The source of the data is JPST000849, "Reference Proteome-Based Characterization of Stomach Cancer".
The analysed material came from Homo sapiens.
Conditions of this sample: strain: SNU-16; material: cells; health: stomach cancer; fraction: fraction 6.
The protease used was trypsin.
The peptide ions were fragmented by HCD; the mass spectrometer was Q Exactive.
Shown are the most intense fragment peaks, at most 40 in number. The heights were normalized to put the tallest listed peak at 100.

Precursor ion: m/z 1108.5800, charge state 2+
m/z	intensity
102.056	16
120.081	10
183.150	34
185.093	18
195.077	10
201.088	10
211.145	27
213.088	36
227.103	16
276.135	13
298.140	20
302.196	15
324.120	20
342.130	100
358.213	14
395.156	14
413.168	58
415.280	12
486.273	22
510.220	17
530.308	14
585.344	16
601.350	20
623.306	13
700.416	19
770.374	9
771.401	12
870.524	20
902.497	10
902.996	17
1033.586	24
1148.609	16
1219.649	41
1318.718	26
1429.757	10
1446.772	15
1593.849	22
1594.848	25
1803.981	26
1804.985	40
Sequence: DPEAPIFQVADYGIVADLFK(+8) (confidence 0.99)
Modifications: a heavy SILAC label on K20 | Precursor error: +7.3 ppm | Intensity explained: 99% | Bond coverage: 16 of 19 | Organism: Homo sapiens | Neutral mass: 2215.145 Da | Residues the ladder does not order: D1-P2, G13-I14, F19-K20
Labelled peaks:
m/z 342.130: b3
m/z 413.168: b4
m/z 1219.649: y11
m/z 1804.985: y16 isotope
m/z 213.088: b2
m/z 183.150: internal-PI-CO
m/z 211.145: internal-PI
m/z 1318.718: y12
m/z 1803.981: y16
m/z 1594.848: y14 isotope
m/z 1033.586: y9
m/z 486.273: internal-PIFQ
m/z 1593.849: y14
m/z 601.350: y5
m/z 298.140: internal-PEA
m/z 870.524: y8
m/z 324.120: b3-H2O
m/z 700.416: y6
m/z 185.093: a2
m/z 510.220: b5
m/z 902.996: y16++ isotope
m/z 227.103: internal-PE
m/z 585.344: internal-PIFQV
m/z 102.056: immonium E
m/z 1148.609: y10
m/z 302.196: y2
m/z 1446.772: y13
m/z 358.213: internal-PIF
m/z 530.308: y4
m/z 395.156: b4-H2O
m/z 623.306: b6
m/z 276.135: internal-FQ
m/z 415.280: y3
m/z 902.497: y16++
m/z 120.081: immonium F
m/z 201.088: internal-EA
m/z 1429.757: y13-NH3
m/z 195.077: b2-H2O
m/z 770.374: b7